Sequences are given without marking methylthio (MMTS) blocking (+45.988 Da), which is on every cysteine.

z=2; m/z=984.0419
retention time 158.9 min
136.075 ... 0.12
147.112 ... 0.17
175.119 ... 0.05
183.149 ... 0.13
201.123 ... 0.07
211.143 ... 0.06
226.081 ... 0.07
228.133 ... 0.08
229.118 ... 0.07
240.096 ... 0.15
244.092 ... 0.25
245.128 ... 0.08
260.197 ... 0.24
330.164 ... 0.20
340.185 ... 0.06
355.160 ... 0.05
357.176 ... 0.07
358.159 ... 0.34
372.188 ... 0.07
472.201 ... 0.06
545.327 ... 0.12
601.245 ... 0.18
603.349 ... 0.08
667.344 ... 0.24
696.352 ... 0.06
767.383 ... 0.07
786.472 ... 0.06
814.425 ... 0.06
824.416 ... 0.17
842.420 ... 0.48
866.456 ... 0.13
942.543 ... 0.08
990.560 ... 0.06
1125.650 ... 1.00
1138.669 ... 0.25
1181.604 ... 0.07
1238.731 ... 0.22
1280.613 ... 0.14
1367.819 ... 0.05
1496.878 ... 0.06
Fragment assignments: 147.11 [y1], 183.15 [internal LP-CO], 201.12 [internal DI-CO], 211.14 [internal LP], 226.08 [internal NE-H2O], 228.13 [internal IN], 229.12 [internal DI], 244.09 [internal NE], 260.20 [y2], 330.16 [a3], 340.19 [internal LPE], 357.18 [internal INE], 358.16 [b3], 372.19 [internal NEK], 472.20 [b4], 545.33 [y5], 601.25 [b5], 696.35 [internal PELLQD], 786.47 [y7], 814.43 [a7], 824.42 [b7-H2O], 842.42 [b7], 1125.65 [y10], 1181.60 [b10], 1238.73 [y11]
Best hit: (+42.01)-SDINEKLPELLQDAVLK (99%)
Modified residues: acetylation on the N-terminus
Formula: C87H147N21O30
Matched intensity: 73%
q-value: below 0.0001
Protein match: Deoxyhypusine synthase (DYS1, P38791)
Neutral mass: 1966.069 Da
Stretches of unproven order: S1-I3, P8-L10, L11-Q12, D13-V15

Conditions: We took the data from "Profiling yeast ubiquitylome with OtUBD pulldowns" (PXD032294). Sample source (organism): Saccharomyces cerevisiae. Recorded for this sample: material: whole cell lysate, affinity pulldown eluate; medium: YPD; time: mid-exponential phase. Enzymatic digestion was performed using trypsin. Instrument of acquisition: Q Exactive.